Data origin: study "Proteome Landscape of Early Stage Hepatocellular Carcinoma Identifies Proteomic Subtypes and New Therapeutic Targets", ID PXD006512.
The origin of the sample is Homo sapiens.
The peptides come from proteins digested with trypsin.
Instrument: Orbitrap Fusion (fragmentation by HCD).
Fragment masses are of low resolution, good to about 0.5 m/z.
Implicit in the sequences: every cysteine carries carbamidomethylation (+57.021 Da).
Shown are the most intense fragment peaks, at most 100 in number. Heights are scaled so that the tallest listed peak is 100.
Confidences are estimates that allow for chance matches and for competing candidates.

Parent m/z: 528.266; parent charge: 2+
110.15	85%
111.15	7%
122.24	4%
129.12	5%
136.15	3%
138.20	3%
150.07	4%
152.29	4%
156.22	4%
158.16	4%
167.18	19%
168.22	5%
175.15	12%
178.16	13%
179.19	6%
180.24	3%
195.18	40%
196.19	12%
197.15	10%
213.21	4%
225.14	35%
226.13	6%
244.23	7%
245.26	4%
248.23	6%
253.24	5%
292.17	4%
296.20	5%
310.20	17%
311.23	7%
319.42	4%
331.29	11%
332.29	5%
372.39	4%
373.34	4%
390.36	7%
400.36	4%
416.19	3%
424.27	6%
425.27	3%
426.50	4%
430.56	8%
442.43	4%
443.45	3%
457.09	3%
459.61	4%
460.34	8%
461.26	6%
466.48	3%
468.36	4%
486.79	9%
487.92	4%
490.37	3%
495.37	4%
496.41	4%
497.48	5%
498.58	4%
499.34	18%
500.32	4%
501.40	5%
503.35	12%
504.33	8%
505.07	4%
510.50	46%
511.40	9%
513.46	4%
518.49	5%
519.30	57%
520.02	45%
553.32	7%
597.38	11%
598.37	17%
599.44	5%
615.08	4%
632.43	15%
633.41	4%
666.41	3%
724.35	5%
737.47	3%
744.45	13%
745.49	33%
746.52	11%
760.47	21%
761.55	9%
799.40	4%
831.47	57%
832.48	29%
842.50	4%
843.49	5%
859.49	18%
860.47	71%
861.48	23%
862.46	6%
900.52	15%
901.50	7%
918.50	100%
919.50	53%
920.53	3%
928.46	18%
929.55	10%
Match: HGDNLRDTK
Posterior probability: 90%
Lower-ranked matches: HGDDLRNTK (5%)
Modified residues: none | Formula: C42H70N16O16 | Calculated monoisotopic mass: 1054.5156 Da | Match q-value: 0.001 | Protein: Keratin, type II cytoskeletal 79 (KRT79, Q5XKE5) | Residues: 351-359 | Observed mass: 1054.517 Da | Residues the ladder does not order: L5-D7, T8-K9
Annotation under the best match: 248.23 -> y2, 632.43 -> y5, 861.48 -> y7, 918.50 -> y8, 195.18 -> b2, 310.20 -> b3, 424.27 -> b4, 129.12 -> y1-H2O, 501.40 -> y4-H2O, 843.49 -> y7-H2O, 900.52 -> y8-H2O, 292.17 -> b3-H2O, 167.18 -> a2, 633.41 -> y5 M+1, 862.46 -> y7 M+1, 919.50 -> y8 M+1